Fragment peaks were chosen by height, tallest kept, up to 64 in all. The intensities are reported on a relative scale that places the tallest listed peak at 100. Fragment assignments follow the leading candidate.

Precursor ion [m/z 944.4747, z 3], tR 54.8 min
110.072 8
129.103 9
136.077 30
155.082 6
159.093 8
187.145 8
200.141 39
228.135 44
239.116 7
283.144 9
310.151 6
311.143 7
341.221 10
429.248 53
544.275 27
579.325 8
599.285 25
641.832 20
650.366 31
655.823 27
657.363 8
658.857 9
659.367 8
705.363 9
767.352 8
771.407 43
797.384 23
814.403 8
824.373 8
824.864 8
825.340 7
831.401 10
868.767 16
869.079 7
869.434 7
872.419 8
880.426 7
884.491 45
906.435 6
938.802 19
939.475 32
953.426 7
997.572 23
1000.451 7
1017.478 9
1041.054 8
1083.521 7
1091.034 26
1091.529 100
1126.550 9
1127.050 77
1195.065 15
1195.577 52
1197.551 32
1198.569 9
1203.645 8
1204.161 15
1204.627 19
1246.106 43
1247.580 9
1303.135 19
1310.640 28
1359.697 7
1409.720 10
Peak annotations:
- immonium H, 110.072
- immonium Y, 136.077
- immonium W, 159.093
- a2+, 200.141
- b2+, 228.135
- internal-TH, 239.116
- internal-APN, 283.144
- internal-THA, 310.151
- b3+, 341.221
- b5+, 579.325
- b6+, 650.366
- b14-H2O++, 771.407
- y12++, 814.403
- y21+++, 868.767
- y7-NH3+, 906.435
- precursor-NH3+++, 938.802
- y17++, 1091.529
- y18++, 1127.050
- y19++, 1195.577
- b11+, 1204.627
- y20++, 1246.106
Likeliest peptide: NIITHAPNLDN[+0.9840]IELYWNSYNNRR
Confidence: 50%
Alternative assignments: NIITHAPNLDNIELYWN[+0.9840]SYNNRR 20%; NIITHAPN[+0.9840]LDNIELYWNSYNNRR 15%; NIITHAPNLDNIELYWNSYNN[+0.9840]RR 5%
The peaks do not settle the modification site.
Protein: Protein NDRG2 (NDRG2, Q9UN36)
Location: 219-241

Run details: Species sampled: Homo sapiens. Digestion was done with trypsin. Fragmentation method: HCD.